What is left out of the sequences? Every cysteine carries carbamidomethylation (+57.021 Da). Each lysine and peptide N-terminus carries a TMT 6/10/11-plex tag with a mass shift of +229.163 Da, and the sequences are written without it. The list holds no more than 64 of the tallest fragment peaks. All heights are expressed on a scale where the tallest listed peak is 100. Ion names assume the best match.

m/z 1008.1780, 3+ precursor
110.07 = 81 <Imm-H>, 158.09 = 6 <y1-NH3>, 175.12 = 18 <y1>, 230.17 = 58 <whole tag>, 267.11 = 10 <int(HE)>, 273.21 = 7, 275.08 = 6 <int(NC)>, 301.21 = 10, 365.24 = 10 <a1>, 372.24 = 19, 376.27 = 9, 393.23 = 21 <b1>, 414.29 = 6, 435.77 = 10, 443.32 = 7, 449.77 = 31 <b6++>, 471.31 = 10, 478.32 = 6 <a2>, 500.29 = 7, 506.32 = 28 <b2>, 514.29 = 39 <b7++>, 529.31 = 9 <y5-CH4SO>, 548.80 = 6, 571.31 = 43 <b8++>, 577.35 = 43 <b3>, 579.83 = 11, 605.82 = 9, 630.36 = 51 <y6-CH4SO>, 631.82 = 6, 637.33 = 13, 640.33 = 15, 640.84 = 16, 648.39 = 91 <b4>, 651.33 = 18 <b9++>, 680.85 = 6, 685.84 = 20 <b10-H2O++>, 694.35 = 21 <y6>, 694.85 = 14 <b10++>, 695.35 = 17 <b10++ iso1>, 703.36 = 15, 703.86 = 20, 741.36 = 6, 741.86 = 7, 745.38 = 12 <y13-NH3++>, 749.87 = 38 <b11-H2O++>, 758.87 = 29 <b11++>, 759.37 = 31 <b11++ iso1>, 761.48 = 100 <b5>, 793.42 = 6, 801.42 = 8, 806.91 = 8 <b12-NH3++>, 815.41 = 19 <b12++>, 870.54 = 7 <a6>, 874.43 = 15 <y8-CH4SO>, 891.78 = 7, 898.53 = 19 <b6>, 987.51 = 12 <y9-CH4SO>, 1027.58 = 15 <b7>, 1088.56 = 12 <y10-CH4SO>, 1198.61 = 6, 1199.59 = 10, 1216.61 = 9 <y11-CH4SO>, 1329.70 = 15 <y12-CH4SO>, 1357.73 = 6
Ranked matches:
* YLAALHENCSQLIQTIEDTGTIM(ox)R (0.99)
Molecular formula: C126[13C]4H213N34[15N]O43S2; Mass error: +0.6 ppm; Explained intensity: 79%; Bond coverage: 14 of 23; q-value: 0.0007; Source protein: Coiled-coil domain-containing protein 22 (Ccdc22, Q9JIG7); Residues: 559-582; Taxon: Mus musculus

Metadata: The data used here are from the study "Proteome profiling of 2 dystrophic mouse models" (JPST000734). The sample analysed here came from Mus musculus. Sample details: strain: C57BL/6 background; material: tibialis anterior muscle; health: mixed: healthy and Duchenne muscular dystrophy models; multiplexed genotypes: wild type, mdx, mdx52 (3 mice each); fraction: IEF fraction 59. Enzymatic digestion was performed using trypsin. Instrument = Q Exactive; fragmentation = HCD.